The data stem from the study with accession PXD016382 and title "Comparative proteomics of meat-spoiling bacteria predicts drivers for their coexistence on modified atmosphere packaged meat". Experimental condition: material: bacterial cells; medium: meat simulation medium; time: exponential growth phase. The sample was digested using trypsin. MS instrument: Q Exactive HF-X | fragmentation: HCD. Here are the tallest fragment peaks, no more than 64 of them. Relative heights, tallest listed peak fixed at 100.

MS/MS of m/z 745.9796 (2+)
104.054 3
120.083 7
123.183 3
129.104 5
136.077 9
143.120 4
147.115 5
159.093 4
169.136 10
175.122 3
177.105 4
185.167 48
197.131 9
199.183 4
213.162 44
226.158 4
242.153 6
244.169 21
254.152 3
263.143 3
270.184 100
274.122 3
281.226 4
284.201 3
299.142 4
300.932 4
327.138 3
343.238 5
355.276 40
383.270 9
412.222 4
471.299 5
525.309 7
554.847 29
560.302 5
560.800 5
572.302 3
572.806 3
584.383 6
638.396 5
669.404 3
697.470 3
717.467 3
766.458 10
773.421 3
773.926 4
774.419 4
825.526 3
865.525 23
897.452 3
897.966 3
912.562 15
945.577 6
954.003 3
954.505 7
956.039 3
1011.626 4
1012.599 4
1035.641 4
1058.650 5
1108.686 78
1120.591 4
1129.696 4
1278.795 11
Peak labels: 147.115 is y1 +K | 244.169 is y2 +P | 343.238 is y3 +V | 471.299 is y4 +Q | 584.383 is y5 +L | 697.470 is y6 +I | 825.526 is y7 +Q | 912.562 is y8 +S | 1011.626 is y9 +V | 1108.686 is y10 +P | 554.847 is y10²⁺ | 1278.795 is y12 +GL | 213.162 is b2 +IV | 270.184 is b3 +G | 383.270 is b4 +L | 129.104 is y1-H2O | 226.158 is y2-H2O | 185.167 is a2 | 355.276 is a4 | 169.136 is PV-CO internal | 197.131 is PV internal | 242.153 is QI internal | 412.222 is PVSQ internal | 525.309 is PVSQI internal | 638.396 is PVSQIL internal
Top candidate: IVGLPVSQILQVPK - 0.99
Modified residues: none
Formula: C70H123N17O18
Calculated monoisotopic mass: 1489.9232 Da
Matched intensity: 73%
Bonds covered: 12 of 13
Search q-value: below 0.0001
Source protein: Sugar-binding domain-containing protein (KII88_05225, A0AB35FZ24)
Position in protein: 258-271
Organism: Leuconostoc gelidum
Neutral mass: 1489.945 Da
Order taken from the database: I1-V2